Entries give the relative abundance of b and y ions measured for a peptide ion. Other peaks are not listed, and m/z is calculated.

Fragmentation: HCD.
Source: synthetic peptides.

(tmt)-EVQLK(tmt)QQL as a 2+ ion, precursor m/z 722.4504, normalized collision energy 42
(132.102,3) [y1]
(260.160,2) [y2]
(359.213,100) [b1]
(458.281,53) [b2]
(528.845,27) [b5++]
(586.340,93) [b3]
(592.874,21) [b6++]
(656.903,7) [b7++]
(699.424,35) [b4]
(745.477,27) [y4]
(858.561,14) [y5]
(986.620,6) [y6]
(1085.688,7) [y7]

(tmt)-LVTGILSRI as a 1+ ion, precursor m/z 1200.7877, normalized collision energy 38
(288.203,6) [y2]
(343.254,81) [b1]
(375.235,13) [y3]
(442.323,75) [b2]
(488.319,8) [y4]
(543.370,37) [b3]
(600.392,100) [b4]
(601.403,3) [y5]
(658.425,8) [y6]
(713.476,92) [b5]
(759.472,5) [y7]
(826.560,50) [b6]
(858.541,4) [y8]
(913.592,22) [b7]
(1069.693,22) [b8]

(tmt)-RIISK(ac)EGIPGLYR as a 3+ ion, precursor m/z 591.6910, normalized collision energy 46
(175.119,75) [y1]
(193.639,27) [b1++]
(250.181,4) [b2++]
(303.174,9) [y5++]
(306.723,3) [b3++]
(338.182,13) [y2]
(350.239,6) [b4++]
(386.271,21) [b1]
(435.292,18) [b5++]
(451.266,8) [y3]
(499.355,3) [b2]
(499.813,35) [b6++]
(508.288,47) [y4]
(528.324,47) [b7++]
(584.866,8) [b8++]
(605.341,100) [y5]
(612.439,5) [b3]
(661.903,2) [b10++]
(699.471,33) [b4]
(775.446,17) [y7]
(869.577,6) [b5]
(904.489,8) [y8]
(998.620,10) [b6]
(1055.641,20) [b7]
(1161.626,3) [y10]
(1168.725,3) [b8]
(1387.794,2) [y12]

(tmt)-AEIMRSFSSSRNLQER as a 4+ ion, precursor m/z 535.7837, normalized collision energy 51
(175.119,67) [y1]
(301.207,39) [b1]
(304.162,10) [y2]
(415.741,10) [b5++]
(430.250,100) [b2]
(432.220,13) [y3]
(451.744,1) [y7++]
(459.257,4) [b6++]
(494.596,2) [b11+++]
(495.260,4) [y8++]
(532.610,2) [b12+++]
(532.792,2) [b7++]
(538.776,4) [y9++]
(543.334,32) [b3]
(545.304,12) [y4]
(576.308,4) [b8++]
(612.310,2) [y10++]
(619.824,3) [b9++]
(655.826,3) [y11++]
(659.347,14) [y5]
(663.340,4) [b10++]
(674.374,11) [b4]
(798.412,3) [b12++]
(920.460,3) [y15++]

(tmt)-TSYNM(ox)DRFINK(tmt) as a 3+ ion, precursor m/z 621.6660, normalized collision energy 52
(331.218,69) [b1]
(376.276,72) [y1]
(418.250,100) [b2]
(453.790,18) [y5++]
(490.319,92) [y2]
(511.303,6) [y6++]
(581.313,57) [b3]
(603.403,32) [y3]
(695.356,42) [b4]
(750.471,24) [y4]
(1487.715,3) [b10]

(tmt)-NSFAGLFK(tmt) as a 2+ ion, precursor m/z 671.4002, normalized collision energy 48
(344.213,100) [b1]
(376.276,66) [y1]
(431.245,90) [b2]
(523.344,39) [y2]
(578.314,44) [b3]
(636.428,8) [y3]
(649.351,32) [b4]
(693.450,17) [y4]
(706.372,54) [b5]
(764.487,10) [y5]
(819.456,10) [b6]
(911.555,2) [y6]
(966.525,2) [b7]
(998.587,2) [y7]

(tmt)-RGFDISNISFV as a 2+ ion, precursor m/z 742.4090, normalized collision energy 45
(118.086,8) [y1]
(265.155,21) [y2]
(386.271,21) [b1]
(409.740,18) [b5++]
(453.256,41) [b6++]
(510.277,100) [b7++]
(566.819,5) [b8++]
(590.361,8) [b3]
(705.388,90) [b4]
(818.472,10) [b5]
(905.504,15) [b6]
(1019.547,54) [b7]

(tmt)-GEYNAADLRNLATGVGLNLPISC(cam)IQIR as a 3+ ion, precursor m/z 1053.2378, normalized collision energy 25
(175.119,11) [y1]
(950.442,100) [b7]
(986.545,33) [y8]
(1030.042,22) [b18++]

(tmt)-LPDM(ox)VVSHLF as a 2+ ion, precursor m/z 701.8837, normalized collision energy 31
(166.086,3) [y1]
(279.170,6) [y2]
(343.254,17) [b1]
(416.229,11) [y3]
(503.261,9) [y4]
(555.334,15) [b3]
(562.802,33) [b8++]
(602.330,3) [y5]
(619.344,22) [b9++]
(701.398,100) [y6]
(801.438,22) [b5]
(848.433,2) [y7]
(900.506,34) [b6]
(987.538,41) [b7]
(1060.513,7) [y9]
(1124.597,4) [b8]

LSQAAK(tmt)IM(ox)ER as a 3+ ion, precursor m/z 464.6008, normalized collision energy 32
(175.119,16) [y1]
(201.123,15) [b2]
(304.162,5) [y2]
(329.182,3) [b3]
(400.219,2) [b4]
(451.197,10) [y3]
(461.273,15) [y5++]
(496.792,42) [y6++]
(532.310,90) [y7++]
(596.339,66) [y8++]
(639.856,100) [y9++]
(828.514,1) [b6]